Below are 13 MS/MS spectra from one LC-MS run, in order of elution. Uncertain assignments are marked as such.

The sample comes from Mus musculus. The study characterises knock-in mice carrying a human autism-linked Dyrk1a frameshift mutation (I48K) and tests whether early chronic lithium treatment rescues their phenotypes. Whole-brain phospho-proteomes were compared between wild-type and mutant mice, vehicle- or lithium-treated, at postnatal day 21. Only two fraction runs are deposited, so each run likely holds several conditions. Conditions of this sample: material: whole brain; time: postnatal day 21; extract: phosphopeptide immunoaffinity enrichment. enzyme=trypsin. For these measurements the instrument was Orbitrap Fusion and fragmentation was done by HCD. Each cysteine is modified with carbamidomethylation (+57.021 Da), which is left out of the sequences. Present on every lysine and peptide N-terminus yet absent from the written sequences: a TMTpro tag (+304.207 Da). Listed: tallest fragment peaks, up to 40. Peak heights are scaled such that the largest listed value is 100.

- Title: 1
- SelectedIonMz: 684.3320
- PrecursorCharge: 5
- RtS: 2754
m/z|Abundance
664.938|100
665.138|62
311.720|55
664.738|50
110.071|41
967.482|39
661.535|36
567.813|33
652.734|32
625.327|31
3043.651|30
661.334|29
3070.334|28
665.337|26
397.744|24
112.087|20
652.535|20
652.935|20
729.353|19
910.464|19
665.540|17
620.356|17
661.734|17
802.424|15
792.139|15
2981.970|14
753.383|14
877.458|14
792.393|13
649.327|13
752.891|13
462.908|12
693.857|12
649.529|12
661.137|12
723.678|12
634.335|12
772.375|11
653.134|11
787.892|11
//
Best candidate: SLDGAEFSRPAS(ph)VSENHDAGPEGDKR picked at isotope +1
Confidence in the match: 65%
Not ruled out: SLDGAEFS(ph)RPASVSENHDAGPEGDKR picked at isotope +1 (confidence 20%)
Positional isomers that this scan does not fully resolve.
Protein's organism: Mus musculus
Annotation for the leading candidate: 110.071: immonium H; 112.087: immonium R-17; 620.356: b3; 625.327: b9-18(2+); 634.335: b9(2+); 723.678: b17(3+); 752.891: b12-98(2+); 802.424: b13-98(2+); 877.458: b6; 910.464: b15-98(2+); 967.482: b16-98(2+)

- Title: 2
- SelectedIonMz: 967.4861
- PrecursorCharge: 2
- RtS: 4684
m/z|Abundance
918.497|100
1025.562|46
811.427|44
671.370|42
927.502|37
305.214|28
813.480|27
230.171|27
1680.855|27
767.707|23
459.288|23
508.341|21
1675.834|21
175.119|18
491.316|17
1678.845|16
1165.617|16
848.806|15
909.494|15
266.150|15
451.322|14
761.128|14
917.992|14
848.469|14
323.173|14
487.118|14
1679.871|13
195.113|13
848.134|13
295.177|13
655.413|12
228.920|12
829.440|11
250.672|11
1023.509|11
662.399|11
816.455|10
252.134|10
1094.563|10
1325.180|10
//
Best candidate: PGPDAS(ph)PDASFGK
Confidence in the match: 99%
Molecular formula: C70[13C]14H131N16[15N]4O29P; Precursor mass error: +5.0 ppm; Matched intensity: 49%; Bonds covered: 7 of 12; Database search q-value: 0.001; Protein's organism: Mus musculus
Annotation: 305.214: whole tag; 451.322: y1; 459.288: b2; 491.316: y2-17; 508.341: y2; 655.413: y3; 671.370: b4; 811.427: b6-98; 813.480: y5; 918.497: prec-98(2+); 1023.509: b8-98; 1025.562: y7; 1165.617: y9-98

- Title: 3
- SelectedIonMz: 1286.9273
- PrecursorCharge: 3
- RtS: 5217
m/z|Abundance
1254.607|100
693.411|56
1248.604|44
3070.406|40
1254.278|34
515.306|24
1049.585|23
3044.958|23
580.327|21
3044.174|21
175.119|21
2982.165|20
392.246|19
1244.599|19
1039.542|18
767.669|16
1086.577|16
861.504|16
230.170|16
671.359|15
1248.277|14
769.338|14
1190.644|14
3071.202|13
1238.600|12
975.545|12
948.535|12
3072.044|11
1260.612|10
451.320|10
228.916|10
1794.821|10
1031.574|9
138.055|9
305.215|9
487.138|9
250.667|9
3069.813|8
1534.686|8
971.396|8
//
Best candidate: SSTLPASTPSYTSGTSPTSLSSLEEDSDSS(ph)PSRR
Confidence in the match: 75%
Not ruled out: SSTLPASTPSYTSGTSPTSLSSLEEDSDS(ph)SPSRR (confidence 15%)
Positional isomers that this scan does not fully resolve.
Protein's organism: Mus musculus
Annotation for the leading candidate: 175.119: y1; 305.215: whole tag; 392.246: b1; 515.306: y4; 580.327: b3; 671.359: y6-98; 693.411: b4; 769.338: y6; 861.504: b6; 948.535: b7; 971.396: y8; 1031.574: b8-18; 1049.585: b8; 1254.278: prec-98(3+); 1254.607: prec-98(3+) 13C

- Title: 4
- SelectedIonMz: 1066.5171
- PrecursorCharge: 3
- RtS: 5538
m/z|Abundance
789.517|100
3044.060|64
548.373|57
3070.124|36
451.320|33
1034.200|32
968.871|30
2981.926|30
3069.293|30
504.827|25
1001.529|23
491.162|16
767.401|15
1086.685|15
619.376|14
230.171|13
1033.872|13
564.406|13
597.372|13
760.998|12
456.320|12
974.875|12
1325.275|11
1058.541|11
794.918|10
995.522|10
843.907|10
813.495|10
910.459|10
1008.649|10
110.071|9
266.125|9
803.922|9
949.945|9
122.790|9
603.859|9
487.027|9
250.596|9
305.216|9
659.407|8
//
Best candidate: TNVLEGDSMDQDVES(ph)PVAIHQPK
Confidence in the match: 65%
Not ruled out: TNVLEGDS(ph)MDQDVESPVAIHQPK (confidence 25%)
Positional isomers that this scan does not fully resolve.
Protein's organism: Mus musculus
Annotation for the leading candidate: 110.071: immonium H; 305.216: whole tag; 451.320: y1; 548.373: y2; 597.372: y8(2+); 619.376: b3; 659.407: y3-17; 794.918: y11(2+); 813.495: y4; 1033.872: prec-98(3+); 1034.200: prec-98(3+) 13C

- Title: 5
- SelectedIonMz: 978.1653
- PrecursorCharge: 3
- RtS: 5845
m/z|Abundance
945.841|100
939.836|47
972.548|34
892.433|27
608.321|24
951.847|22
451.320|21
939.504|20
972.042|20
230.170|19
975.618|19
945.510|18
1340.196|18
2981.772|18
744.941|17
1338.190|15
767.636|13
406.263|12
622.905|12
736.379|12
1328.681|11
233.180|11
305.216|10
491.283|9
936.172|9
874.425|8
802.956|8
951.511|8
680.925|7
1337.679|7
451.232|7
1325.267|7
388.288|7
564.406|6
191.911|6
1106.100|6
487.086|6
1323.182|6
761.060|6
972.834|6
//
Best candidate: TSDQSS(ph)PEIDEDRIPNSLLK
Confidence in the match: 75%
Not ruled out: TSDQS(ph)SPEIDEDRIPNSLLK (confidence 15%)
Positional isomers that this scan does not fully resolve.
Protein's organism: Mus musculus
Annotation for the leading candidate: 305.216: whole tag; 406.263: b1; 451.320: y1; 564.406: y2; 608.321: b3; 622.905: y8(2+); 736.379: b4; 744.941: y10(2+); 892.433: b6-98; 945.510: prec-98(3+); 972.042: y14(2+); 972.548: y14(2+) 13C; 975.618: y6

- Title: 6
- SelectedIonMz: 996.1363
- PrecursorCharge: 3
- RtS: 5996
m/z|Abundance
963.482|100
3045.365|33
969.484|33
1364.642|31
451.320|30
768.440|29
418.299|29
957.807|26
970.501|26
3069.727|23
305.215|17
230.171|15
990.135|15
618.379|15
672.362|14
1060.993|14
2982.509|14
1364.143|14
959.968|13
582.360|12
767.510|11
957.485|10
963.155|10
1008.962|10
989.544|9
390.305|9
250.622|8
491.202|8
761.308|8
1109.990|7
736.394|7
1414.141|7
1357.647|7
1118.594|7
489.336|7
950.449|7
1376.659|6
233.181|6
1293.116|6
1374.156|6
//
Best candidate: IAELEEERSQGS(ph)TSN(deam)SDWMK
Confidence in the match: 90%
Molecular formula: C110[13C]14H199N28[15N]4O48PS; Precursor mass error: -1.8 ppm; Matched intensity: 57%; Bonds covered: 9 of 19; Protein's organism: Mus musculus
Annotation: 305.215: whole tag; 390.305: a1; 418.299: b1; 451.320: y1; 489.336: b2; 582.360: y2; 618.379: b3; 672.362: b9-18(2+); 736.394: b10-18(2+); 768.440: y3; 950.449: y14-98(2+); 959.968: b15-98(2+); 963.482: prec-98(3+); 970.501: y5; 989.544: b6; 990.135: prec-18(3+); 1008.962: b15(2+); 1060.993: b17-98(2+); 1109.990: b17(2+); 1118.594: b7

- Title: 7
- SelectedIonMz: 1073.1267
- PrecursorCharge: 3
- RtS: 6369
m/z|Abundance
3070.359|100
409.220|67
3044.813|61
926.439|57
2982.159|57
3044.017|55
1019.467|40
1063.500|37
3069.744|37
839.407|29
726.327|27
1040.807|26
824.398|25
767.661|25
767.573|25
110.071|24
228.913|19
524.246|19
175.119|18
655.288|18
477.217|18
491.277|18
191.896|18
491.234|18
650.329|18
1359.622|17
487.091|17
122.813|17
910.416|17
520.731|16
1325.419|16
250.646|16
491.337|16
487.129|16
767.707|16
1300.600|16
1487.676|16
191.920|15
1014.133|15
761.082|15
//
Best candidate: SEQ(deam)S(ph)SM(ox)SIEFGQESPEHSLAMDFSR
Confidence in the match: 85%
Molecular formula: C125[13C]7H203N32[15N]2O53PS2; Precursor mass error: -0.2 ppm; Matched intensity: 30%; Bonds covered: 9 of 24; Protein's organism: Mus musculus
Annotation: 110.071: immonium H; 175.119: y1; 409.220: y3; 524.246: y4; 650.329: b3; 655.288: y5; 726.327: y6; 839.407: y7; 910.416: y16-18(2+); 926.439: y8; 1063.500: y9

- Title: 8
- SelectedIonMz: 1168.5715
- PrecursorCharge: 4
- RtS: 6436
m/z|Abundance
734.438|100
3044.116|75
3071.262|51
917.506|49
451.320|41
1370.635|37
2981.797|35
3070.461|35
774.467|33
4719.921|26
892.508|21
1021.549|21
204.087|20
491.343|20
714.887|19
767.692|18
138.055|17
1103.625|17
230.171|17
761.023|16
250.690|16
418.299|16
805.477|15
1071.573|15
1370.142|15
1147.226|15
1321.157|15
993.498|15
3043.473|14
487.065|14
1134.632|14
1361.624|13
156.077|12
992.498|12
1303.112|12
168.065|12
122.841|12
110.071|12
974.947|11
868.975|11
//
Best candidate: IGALDLTN(deam)S(ph)SSSSSPTTTTHSPAAS(ph)PPPHTAVLESAPADK picked at isotope +1
Confidence in the match: 40%
Not ruled out: IGALDLTNSSSSSS(ph)PTTTTHSPAAS(ph)PPPHTAVLESAPADK picked at isotope +2 (confidence 10%); IGALDLTNSSSSSSPTTTTHS(ph)PAAS(ph)PPPHTAVLESAPADK picked at isotope +2 (confidence 5%)
Annotation for the leading candidate: 110.071: immonium H; 418.299: b1; 451.320: y1; 734.438: y4; 774.467: b5; 805.477: y5; 868.975: y14(2+); 892.508: y6; 917.506: y15(2+); 992.498: y16-17(2+); 1021.549: y7; 1071.573: y19-98(2+); 1103.625: b8; 1134.632: y8; 1370.142: b25-98(2+); 1370.635: b25-98(2+) 13C

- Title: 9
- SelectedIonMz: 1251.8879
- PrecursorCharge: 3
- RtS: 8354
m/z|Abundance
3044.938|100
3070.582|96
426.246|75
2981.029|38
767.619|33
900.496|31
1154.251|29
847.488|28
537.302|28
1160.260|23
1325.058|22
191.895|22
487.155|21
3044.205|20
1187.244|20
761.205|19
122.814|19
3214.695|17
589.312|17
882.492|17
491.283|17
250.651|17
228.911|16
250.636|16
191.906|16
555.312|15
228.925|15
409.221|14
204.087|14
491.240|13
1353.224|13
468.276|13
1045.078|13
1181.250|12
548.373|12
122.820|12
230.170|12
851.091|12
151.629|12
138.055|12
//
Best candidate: YSPGY(ph)CSS(ph)DSPLDS(ph)PTKYPTLYPPGR
Confidence in the match: 10%
Not ruled out: YSPGY(ph)CS(ph)SDSPLDS(ph)PTKYPTLYPPGR (confidence 10%); YSPGYCS(ph)S(ph)DSPLDS(ph)PTKYPTLYPPGR (confidence 10%); YSPGY(ph)CSS(ph)DS(ph)PLDSPTKYPTLYPPGR (confidence 10%)
Positional isomers that this scan does not fully resolve.
Annotation for the leading candidate: 409.221: y4-17; 426.246: y4; 468.276: b1; 537.302: b2-18; 555.312: b2; 589.312: y5; 847.488: y12(2+); 882.492: y8-18; 900.496: y8

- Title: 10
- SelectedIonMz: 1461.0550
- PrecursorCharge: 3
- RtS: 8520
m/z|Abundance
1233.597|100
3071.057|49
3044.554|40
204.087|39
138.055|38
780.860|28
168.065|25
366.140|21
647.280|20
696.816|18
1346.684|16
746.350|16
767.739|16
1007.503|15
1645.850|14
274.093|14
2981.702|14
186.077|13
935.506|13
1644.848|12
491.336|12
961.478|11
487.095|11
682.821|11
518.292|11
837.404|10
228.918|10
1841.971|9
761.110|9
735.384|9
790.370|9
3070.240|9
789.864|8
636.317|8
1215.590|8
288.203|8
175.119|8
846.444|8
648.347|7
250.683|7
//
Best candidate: M(ox)HSAVDCN(deam)GVVS(ph)LVGGPSALTSPVGQLLPEGTTTETEIR
Confidence in the match: 90%
Molecular formula: C176[13C]7H304N47[15N]2O68PS2; Precursor mass error: +5.5 ppm; Matched intensity: 47%; Bonds covered: 12 of 38; Protein's organism: Mus musculus
Annotation: 175.119: y1; 288.203: y2; 366.140: int. VVS(ph); 518.292: y4; 647.280: b9(2+); 648.347: a3; 696.816: b10(2+); 746.350: b11(2+); 780.860: b12-98(2+); 837.404: b13-98(2+); 846.444: b5; 961.478: b6; 1007.503: y9; 1215.590: y11-18; 1233.597: y11; 1346.684: y12; 1644.848: y15; 1645.850: y15 13C

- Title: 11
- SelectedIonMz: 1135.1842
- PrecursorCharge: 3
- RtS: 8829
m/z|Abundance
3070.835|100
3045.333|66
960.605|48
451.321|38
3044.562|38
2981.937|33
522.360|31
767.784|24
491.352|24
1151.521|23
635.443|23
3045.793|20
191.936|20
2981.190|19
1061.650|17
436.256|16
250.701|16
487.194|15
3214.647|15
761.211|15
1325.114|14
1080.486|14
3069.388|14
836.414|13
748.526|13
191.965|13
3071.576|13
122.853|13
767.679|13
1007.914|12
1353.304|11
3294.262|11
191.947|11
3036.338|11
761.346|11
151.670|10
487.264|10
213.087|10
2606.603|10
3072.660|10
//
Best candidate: MIGDDEDAYS(ph)DSEGNEVMTPDILAK
Confidence in the match: 45%
Not ruled out: MIGDDEDAYSDS(ph)EGNEVMTPDILAK (confidence 40%)
Positional isomers that this scan does not fully resolve.
Annotation for the leading candidate: 436.256: b1; 451.321: y1; 522.360: y2; 635.443: y3; 748.526: y4; 836.414: b5; 960.605: y6; 1061.650: y7; 1080.486: b7; 1151.521: b8

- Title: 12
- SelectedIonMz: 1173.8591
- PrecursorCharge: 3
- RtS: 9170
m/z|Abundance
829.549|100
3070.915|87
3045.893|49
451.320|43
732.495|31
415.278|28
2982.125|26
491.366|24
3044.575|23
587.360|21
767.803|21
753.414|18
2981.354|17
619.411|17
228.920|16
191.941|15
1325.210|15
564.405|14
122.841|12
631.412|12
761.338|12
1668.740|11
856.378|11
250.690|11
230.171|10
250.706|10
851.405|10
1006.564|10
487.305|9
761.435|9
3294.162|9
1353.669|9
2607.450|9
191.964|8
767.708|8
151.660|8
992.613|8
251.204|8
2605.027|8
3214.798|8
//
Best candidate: GRS(ph)PS(ph)DISS(ph)DVSIQMT(ph)QNYPPAIK
Confidence in the match: 15%
Not ruled out: GRS(ph)PS(ph)DISS(ph)DVS(ph)IQMTQNYPPAIK (confidence 15%); GRS(ph)PS(ph)DIS(ph)S(ph)DVSIQMTQNYPPAIK (confidence 10%); GRS(ph)PS(ph)DIS(ph)SDVSIQMT(ph)QNYPPAIK (confidence 10%)
Positional isomers that this scan does not fully resolve.
Annotation for the leading candidate: 415.278: y5(2+); 451.320: y1; 564.405: y2; 587.360: b3-98; 732.495: y4; 829.549: y5; 851.405: b5-98; 992.613: y6

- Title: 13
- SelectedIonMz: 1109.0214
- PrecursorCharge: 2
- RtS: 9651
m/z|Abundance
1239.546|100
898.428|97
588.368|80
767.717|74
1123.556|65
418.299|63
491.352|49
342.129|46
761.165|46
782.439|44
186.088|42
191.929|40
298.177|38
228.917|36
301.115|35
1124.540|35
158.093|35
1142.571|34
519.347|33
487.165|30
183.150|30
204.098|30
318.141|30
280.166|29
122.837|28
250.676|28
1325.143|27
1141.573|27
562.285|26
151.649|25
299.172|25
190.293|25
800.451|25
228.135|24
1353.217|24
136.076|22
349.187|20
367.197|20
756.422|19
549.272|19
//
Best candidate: LTS(ph)PDPEDPLSSYINAN
Confidence in the match: 99%
Molecular formula: C87[13C]7H147N20[15N]2O37P; Precursor mass error: +3.2 ppm; Matched intensity: 54%; Bonds covered: 6 of 16; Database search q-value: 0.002; Protein's organism: Mus musculus
Annotation: 136.076: immonium Y; 186.088: y2-18; 204.098: y2; 228.135: int. IN; 280.166: int. PLS-18; 298.177: int. PLS; 299.172: int. INA; 301.115: y3-17; 318.141: y3; 342.129: int. DPE; 418.299: b1; 491.352: a2; 519.347: b2; 588.368: b3-98; 800.451: b5-98; 898.428: b5; 1141.573: b8-98; 1142.571: b8-98 13C; 1239.546: b8